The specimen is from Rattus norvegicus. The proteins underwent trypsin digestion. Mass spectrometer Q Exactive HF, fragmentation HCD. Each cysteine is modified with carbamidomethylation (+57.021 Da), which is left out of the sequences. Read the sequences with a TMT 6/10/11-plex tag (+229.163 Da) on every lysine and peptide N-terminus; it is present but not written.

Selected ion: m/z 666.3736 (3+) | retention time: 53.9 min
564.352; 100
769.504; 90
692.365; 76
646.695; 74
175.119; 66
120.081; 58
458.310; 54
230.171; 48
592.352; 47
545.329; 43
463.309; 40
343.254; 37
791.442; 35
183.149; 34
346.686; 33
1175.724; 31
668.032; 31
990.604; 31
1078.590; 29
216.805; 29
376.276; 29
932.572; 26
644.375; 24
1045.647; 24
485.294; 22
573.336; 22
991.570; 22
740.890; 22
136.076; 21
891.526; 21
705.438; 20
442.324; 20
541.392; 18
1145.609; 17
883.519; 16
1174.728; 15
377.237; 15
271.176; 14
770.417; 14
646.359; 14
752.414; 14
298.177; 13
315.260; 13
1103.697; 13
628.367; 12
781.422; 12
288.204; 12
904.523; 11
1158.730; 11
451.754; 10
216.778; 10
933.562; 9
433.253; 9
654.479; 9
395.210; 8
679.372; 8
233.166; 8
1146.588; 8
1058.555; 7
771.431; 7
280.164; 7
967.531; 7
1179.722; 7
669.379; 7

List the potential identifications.
  PSAPSTLFDFLESK 99%

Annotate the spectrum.
y1 (376.28), y2 (463.31), y3 (592.35), y4 (705.44), y6 (967.53), b3 (485.29), b5 (669.38), b6 (770.42), b7 (883.52), b9 (1145.61), b6-H2O (752.41), F immonium (120.08), intact tag (230.17)

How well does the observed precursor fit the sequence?
Using the theoretical m/z of 666.3714, one obtains an error of +3.3 ppm.